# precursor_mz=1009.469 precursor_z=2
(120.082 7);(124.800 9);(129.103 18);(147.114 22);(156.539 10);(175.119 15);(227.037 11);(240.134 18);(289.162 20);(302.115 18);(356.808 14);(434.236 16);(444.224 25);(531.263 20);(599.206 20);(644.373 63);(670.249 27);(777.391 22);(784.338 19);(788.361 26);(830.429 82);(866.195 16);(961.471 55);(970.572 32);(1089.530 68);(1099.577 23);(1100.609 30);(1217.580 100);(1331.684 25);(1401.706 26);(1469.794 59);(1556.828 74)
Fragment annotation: 175.119 = y1 +R, 289.162 = y3 +GG, 830.429 = y8, 961.471 = y9 +M, 1089.530 = y10 +Q, 1217.580 = y11 +Q, 1401.706 = y13 +AI, 302.115 = b2 +WD, 599.206 = b5-NH3, 670.249 = b6-NH3
Hits:
1. WDAENAIQQMGGQWLGGR isolated at M+1	very likely
2. WDAEN(deam)AIQQMGGQWLGGR	long shot
A deamidated peptide is hard to tell from a heavier isotope of the unmodified one.
Modified residues: none | Molecular formula: C87H129N27O27S | Calculated mass: 2015.9272 Da | Backbone bonds with an ion: 8 of 17 | Protein: Cytotoxic granule associated RNA binding protein TIA1 (TIA1, P31483) | Protein's organism: Homo sapiens | Observed mass: 2016.923 Da (M+1 peak) | Order taken from the database: W1-D2, A3-N5, A6-I7, G11-L15

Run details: Sample species: Homo sapiens. The protease used was trypsin. The fragments were produced by HCD.